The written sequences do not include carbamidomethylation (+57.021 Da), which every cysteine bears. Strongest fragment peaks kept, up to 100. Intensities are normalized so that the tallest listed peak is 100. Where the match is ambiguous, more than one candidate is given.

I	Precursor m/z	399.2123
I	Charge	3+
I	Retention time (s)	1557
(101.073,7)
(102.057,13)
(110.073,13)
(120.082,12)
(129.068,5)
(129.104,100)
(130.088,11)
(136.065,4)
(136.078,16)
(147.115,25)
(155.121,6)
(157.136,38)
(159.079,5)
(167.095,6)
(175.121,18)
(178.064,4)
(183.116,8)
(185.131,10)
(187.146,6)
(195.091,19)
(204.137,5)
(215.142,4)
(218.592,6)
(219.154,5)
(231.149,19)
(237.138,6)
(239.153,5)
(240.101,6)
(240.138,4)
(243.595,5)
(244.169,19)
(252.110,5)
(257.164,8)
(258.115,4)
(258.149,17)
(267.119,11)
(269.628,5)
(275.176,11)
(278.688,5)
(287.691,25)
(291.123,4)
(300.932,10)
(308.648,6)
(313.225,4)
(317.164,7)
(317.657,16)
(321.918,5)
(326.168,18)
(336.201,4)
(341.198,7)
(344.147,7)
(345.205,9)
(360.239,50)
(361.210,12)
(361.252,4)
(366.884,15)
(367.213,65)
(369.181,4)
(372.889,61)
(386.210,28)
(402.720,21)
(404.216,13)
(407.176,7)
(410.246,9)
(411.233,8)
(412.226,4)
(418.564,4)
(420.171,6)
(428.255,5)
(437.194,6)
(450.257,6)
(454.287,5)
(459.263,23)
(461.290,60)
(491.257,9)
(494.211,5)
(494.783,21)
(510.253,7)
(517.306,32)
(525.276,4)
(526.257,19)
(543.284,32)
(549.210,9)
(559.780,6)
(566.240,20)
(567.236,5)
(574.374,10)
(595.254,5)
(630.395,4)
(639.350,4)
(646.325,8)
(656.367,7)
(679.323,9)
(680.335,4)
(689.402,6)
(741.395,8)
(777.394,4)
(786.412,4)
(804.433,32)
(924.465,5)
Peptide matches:
  GNHQELIEQK (confidence 95%)
Explained intensity: 26%
Bond coverage: 6 of 9
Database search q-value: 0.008
Protein: ABC transporter ATP-binding protein (BTBSAS_160006, A0A1D2L2S1)
Peak assignments:
- y1, 147.115
- y2, 275.176
- y3, 404.216
- y4, 517.306
- y5, 630.395
- b4, 437.194
- b5, 566.240
- b6, 679.323
- y1-H2O, 129.104
- y1-NH3, 130.088
- y2-H2O, 257.164
- y2-NH3, 258.149
- y3-H2O, 386.210
- b3-H2O, 291.123
- b4-NH3, 420.171
- b5-NH3, 549.210
- imm. Q, 101.073
- imm. E, 102.057
- imm. H, 110.073

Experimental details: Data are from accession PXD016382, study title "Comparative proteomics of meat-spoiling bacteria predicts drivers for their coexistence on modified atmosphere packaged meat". Sample details: material: bacterial cells; medium: meat simulation medium; time: exponential growth phase. Proteolysis was carried out with trypsin. The mass spectrometer used was Q Exactive HF-X, with HCD as the fragmentation method.